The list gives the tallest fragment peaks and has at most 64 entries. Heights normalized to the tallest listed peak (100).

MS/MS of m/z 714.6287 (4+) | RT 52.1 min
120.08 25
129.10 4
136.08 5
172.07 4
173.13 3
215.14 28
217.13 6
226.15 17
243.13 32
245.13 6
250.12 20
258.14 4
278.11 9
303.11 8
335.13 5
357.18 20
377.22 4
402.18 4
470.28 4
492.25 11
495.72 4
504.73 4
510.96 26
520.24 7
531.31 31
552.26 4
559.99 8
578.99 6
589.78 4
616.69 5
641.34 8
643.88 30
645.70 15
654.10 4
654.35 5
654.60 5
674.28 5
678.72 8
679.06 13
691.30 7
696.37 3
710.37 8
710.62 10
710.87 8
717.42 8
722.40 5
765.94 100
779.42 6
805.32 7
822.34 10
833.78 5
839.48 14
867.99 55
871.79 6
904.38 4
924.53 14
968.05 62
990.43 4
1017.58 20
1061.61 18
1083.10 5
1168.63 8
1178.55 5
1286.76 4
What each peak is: y5 at 641.34 | y9 at 1061.61 | y9++ at 531.31 | y11 +PK at 1286.76 | y11++ at 643.88 | y12++ +F at 717.42 | y13++ +P at 765.94 | y13+++ at 510.96 | y14++ +F at 839.48 | y14+++ at 559.99 | y15++ +G at 867.99 | y15+++ at 578.99 | y16++ +L at 924.53 | y16+++ at 616.69 | y17++ +S at 968.05 | y17+++ at 645.70 | y18++ +V at 1017.58 | y18+++ at 678.72 | y19++ +M at 1083.10 | y19+++ at 722.40 | y21++ +GN at 1168.63 | y21+++ at 779.42 | y22+++ +Y at 833.78 | y23+++ +N at 871.79 | y23++++ at 654.10 | b2 +LE at 243.13 | b3 +N at 357.18 | b4 +Y at 520.24 | b6 +GN at 691.30 | b7 +M at 822.34 | b11 at 1178.55 | b6-NH3 at 674.28 | b7-NH3 at 805.32 | b8-NH3 at 904.38 | b9-H2O at 990.43 | a2 at 215.14 | a4 at 492.25 | prec-NH3++++ at 710.37 | int(GN) at 172.07 | int(FP-CO) at 217.13 | int(PK) at 226.15 | int(FP) at 245.13 | int(NY-CO) at 250.12 | int(SLG) at 258.14 | int(NY) at 278.11 | int(GNM) at 303.11 | int(NYG) at 335.13 | int(GNMV) at 402.18 | int(PFPK) at 470.28 | F immonium at 120.08 | Y immonium at 136.08 | y23++++ isotope at 654.35 | y23++++ 2nd isotope at 654.60 | y18+++ isotope at 679.06 | prec-NH3++++ isotope at 710.62 | prec-NH3++++ 2nd isotope at 710.87
Candidate: LENYGNMVSLGFPFPKPPLISHLER (confidence 99%)
Modifications: none
Formula: C133H203N33O35S
Calculated mass: 2854.4840 Da
Mass error: +0.6 ppm
Explained intensity: 96%
Observed mass: 2854.486 Da

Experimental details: Sample details: run type: standard. Precursor fragmentation: HCD. Source: synthetic peptides.